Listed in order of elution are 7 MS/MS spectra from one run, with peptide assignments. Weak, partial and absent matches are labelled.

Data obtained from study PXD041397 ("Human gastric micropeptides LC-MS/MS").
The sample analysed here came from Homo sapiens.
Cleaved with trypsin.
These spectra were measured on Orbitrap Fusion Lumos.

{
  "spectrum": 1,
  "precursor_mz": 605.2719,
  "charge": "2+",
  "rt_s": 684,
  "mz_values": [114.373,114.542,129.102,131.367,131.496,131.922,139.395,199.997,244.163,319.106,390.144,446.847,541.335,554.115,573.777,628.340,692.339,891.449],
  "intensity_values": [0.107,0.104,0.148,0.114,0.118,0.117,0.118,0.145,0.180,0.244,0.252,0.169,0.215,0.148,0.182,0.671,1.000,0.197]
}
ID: SCQAQPTTM(ox)AR
Assignment confidence: 0.90
Alternative assignments: none close
Peak assignments:
m/z 319.106: b3+
m/z 390.144: b4+
m/z 628.340: y6-CH4SO+
m/z 692.339: y6+
m/z 891.449: y8+

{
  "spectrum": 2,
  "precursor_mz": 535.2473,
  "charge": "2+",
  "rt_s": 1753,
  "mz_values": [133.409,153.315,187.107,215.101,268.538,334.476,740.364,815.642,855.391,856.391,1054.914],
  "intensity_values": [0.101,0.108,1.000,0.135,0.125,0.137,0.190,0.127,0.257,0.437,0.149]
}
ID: DVDTIFECK
Assignment confidence: 0.90
Alternative assignments: none close
Peak assignments:
m/z 187.107: a2+
m/z 215.101: b2+
m/z 740.364: y6+
m/z 855.391: y7+

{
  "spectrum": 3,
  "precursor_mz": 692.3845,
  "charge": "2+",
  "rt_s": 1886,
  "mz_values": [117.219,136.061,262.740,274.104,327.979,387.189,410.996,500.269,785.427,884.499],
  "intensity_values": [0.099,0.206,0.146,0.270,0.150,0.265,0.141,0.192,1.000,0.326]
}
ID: EGVTLVAILCTHK
Assignment confidence: 0.90
Alternative assignments: none close
Peak assignments:
m/z 387.189: b4+
m/z 500.269: b5+
m/z 785.427: y7+
m/z 884.499: y8+

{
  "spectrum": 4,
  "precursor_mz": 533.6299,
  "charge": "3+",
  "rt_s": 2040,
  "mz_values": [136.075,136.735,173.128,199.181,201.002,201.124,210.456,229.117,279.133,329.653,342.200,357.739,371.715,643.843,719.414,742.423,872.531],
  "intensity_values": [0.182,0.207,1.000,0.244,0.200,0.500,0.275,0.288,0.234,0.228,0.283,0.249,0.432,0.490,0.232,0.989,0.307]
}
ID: TVLLDVTDPENVKR
Assignment confidence: 0.60
Alternative assignments: none close
Peak assignments:
m/z 173.128: a2+
m/z 201.124: b2+
m/z 229.117: LD internal
m/z 342.200: LLD internal
m/z 371.715: y6++
m/z 742.423: b7+

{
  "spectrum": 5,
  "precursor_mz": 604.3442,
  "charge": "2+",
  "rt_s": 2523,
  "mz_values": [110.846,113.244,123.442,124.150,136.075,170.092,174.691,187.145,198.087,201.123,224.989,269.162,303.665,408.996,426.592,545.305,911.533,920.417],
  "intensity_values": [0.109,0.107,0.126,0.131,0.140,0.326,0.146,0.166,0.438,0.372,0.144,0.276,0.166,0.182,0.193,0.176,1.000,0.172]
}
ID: none found

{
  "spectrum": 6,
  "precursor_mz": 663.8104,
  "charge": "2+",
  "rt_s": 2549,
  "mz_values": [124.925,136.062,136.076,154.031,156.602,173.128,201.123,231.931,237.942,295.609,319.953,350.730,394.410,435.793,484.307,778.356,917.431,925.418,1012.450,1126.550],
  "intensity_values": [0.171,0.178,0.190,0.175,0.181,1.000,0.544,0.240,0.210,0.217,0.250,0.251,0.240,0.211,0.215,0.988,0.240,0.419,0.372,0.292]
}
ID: SLNSFGGCLEGSR
Assignment confidence: 0.90
Alternative assignments: none close
Peak assignments:
m/z 173.128: a2+
m/z 201.123: b2+
m/z 778.356: y8+
m/z 925.418: y9+
m/z 1012.450: y10+

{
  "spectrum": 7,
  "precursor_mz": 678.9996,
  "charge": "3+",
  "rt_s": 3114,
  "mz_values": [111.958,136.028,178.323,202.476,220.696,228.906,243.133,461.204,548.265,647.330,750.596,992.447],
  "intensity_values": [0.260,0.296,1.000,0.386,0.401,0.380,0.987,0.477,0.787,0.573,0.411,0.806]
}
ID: LEVPSEFLQDETVADTNK
Assignment confidence: 0.60
Alternative assignments: none close
Peak assignments:
m/z 243.133: b2+
m/z 461.204: PSEF internal
m/z 548.265: y5+
m/z 647.330: y6+
m/z 992.447: y9+